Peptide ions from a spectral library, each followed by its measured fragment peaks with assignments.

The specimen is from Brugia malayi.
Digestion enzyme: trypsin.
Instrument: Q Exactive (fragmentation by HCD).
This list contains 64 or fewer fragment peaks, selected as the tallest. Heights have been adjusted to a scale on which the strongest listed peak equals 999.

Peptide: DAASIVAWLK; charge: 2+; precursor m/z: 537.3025
1) 102.0548   33
2) 110.0710   79
3) 114.0546   43
4) 119.0487   32
5) 120.0804   149
6) 129.1017   176 (y1-H2O)
7) 130.0644   64
8) 130.0857   149 (y1-NH3)
9) 132.0801   56
10) 136.0750   346
11) 141.0652   148
12) 142.0490   28
13) 143.1170   36 (internal VA-CO)
14) 147.1120   255 (y1)
15) 155.1171   31
16) 159.0755   999 (a2)
17) 159.0906   336 (imm(W))
18) 169.0600   28 (b2-H2O)
19) 169.1326   31
20) 171.1119   34 (internal VA)
21) 173.1275   181 (internal SI-CO)
22) 182.1280   29
23) 183.1117   41 (internal SI-H2O)
24) 183.1483   32
25) 185.1635   54 (internal IV-CO)
26) 187.0703   752 (b2)
27) 187.0854   75
28) 199.1794   78
29) 200.1385   35
30) 201.1224   136 (internal SI)
31) 211.1066   29
32) 212.1016   40
33) 213.0856   49
34) 213.1584   49 (internal IV)
35) 227.1741   51
36) 228.1329   59
37) 230.1273   65 (internal AW-CO)
38) 240.0961   43 (b3-H2O)
39) 249.1585   28
40) 254.1482   85
41) 255.1479   42
42) 258.1068   149 (b3)
43) 258.1220   142 (internal AW)
44) 260.1953   199 (y2)
45) 272.1741   83
46) 282.1794   43 (internal SIV-H2O)
47) 299.1369   42
48) 300.1898   96 (internal SIV)
49) 327.1278   140 (b4-H2O)
50) 345.1387   68 (b4)
51) 353.2161   28
52) 357.1909   88 (internal VAW)
53) 371.2258   83 (internal ASIV)
54) 424.2526   30
55) 440.2109   31 (b5-H2O)
56) 446.2737   112 (y3)
57) 487.3210   40
58) 517.3110   137 (y4)
59) 539.2932   45
60) 586.3868   62
61) 616.3779   252 (y5)
62) 729.4617   133 (y6)
63) 816.4934   289 (y7)
64) 887.5290   189 (y8)
Conf.: 99%

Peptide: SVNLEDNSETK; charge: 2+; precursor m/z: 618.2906
1) 102.0548   49 (imm(E))
2) 107.0489   18
3) 110.0711   79
4) 114.0911   102
5) 115.0501   22
6) 120.0804   38
7) 129.1018   169 (y1-H2O)
8) 130.0860   88 (y1-NH3)
9) 133.0602   28
10) 136.0751   53
11) 141.1017   37
12) 147.1124   99 (y1)
13) 155.0807   25
14) 155.1172   56
15) 156.0762   18
16) 159.1121   999 (a2)
17) 169.0963   19 (b2-H2O)
18) 171.0751   20
19) 175.1181   37
20) 181.0596   23
21) 183.1120   88
22) 184.0709   26 (internal NS-H2O)
23) 185.0549   22
24) 187.1069   240 (b2)
25) 199.0701   36 (internal SE-H2O)
26) 200.1385   235 (internal NL-CO)
27) 201.1225   21
28) 202.0811   32 (internal NS)
29) 211.1066   31
30) 214.1174   27 (internal VN)
31) 215.1379   37 (internal LE-CO)
32) 217.0809   26 (internal SE)
33) 227.0650   29 (internal ED-H2O)
34) 228.1333   111 (internal NL)
35) 230.0759   40 (internal DN)
36) 230.1488   43 (y2-H2O)
37) 243.1325   42 (internal LE)
38) 245.0760   21 (internal ED)
39) 248.1592   145 (y2)
40) 282.0699   20
41) 301.1491   204 (b3)
42) 317.1078   18 (internal DNS)
43) 357.1748   28 (internal NLE)
44) 359.1182   22 (internal EDN)
45) 359.1916   51 (y3-H2O)
46) 377.2017   20 (y3)
47) 386.2379   18 (a4)
48) 404.1561   29
49) 410.1282   32
50) 414.2325   32 (b4)
51) 428.1386   38
52) 464.2336   57 (y4)
53) 512.1605   18
54) 525.2363   40 (y9^2+)
55) 532.7781   18
56) 578.2764   63 (y5)
57) 609.7780   21 (prec-NH3^2+)
58) 693.3019   156 (y6)
59) 804.3345   56 (y7-H2O)
60) 822.3434   317 (y7)
61) 935.4276   111 (y8)
62) 945.4120   23
63) 1032.4403   38 (y9-NH3)
64) 1049.4703   230 (y9)
Conf.: 99%

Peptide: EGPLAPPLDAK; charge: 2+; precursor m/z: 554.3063
1) 102.0551   38 (a1)
2) 110.0714   69
3) 116.0707   43
4) 120.0808   177
5) 126.0548   49
6) 127.0865   75 (internal GP-CO)
7) 129.1022   154 (y1-H2O)
8) 130.0861   83 (y1-NH3)
9) 136.0756   115
10) 141.0655   37
11) 141.1021   75 (internal AP-CO)
12) 147.1126   89 (y1)
13) 155.0812   97 (internal GP)
14) 159.0760   27 (a2)
15) 167.1177   28 (internal PP-CO)
16) 169.0605   50 (b2-H2O)
17) 169.0970   58 (internal AP)
18) 173.1282   82
19) 175.1188   49
20) 183.0761   52
21) 183.1489   356 (internal PL-CO)
22) 185.0919   35
23) 185.1283   30 (internal LA)
24) 187.0711   42 (b2)
25) 188.0701   39
26) 195.1124   47 (internal PP)
27) 201.1231   45 (y2-NH3)
28) 205.0957   27
29) 211.1438   165 (internal PL)
30) 213.0866   38
31) 218.1496   130 (y2)
32) 229.1184   32 (internal LD)
33) 235.1436   40
34) 238.1179   33
35) 240.1701   27
36) 266.1130   394 (b3-H2O)
37) 268.1650   49 (internal GPL)
38) 282.1806   45 (internal PLA)
39) 284.1234   44 (b3)
40) 292.1285   61
41) 308.1960   52 (internal PPL)
42) 326.1703   219 (internal PLD)
43) 333.1760   91 (y3)
44) 339.2018   27 (internal GPLA)
45) 351.2020   295
46) 369.2125   60 (a4)
47) 379.1968   170 (b4-H2O)
48) 395.2282   27
49) 397.2083   73 (b4)
50) 415.2180   28
51) 422.2397   30
52) 423.2227   261 (internal PPLD)
53) 440.2503   39 (a5)
54) 450.2344   82 (b5-H2O)
55) 461.2732   71 (y9^2+)
56) 466.2661   42
57) 468.2438   67 (b5)
58) 494.2600   68 (internal PPLDA)
59) 512.2708   126
60) 543.3126   166 (y5)
61) 622.3550   70 (y6-H2O)
62) 640.3651   999 (y6)
63) 711.4020   184 (y7)
64) 824.4852   35 (y8)
Conf.: 99%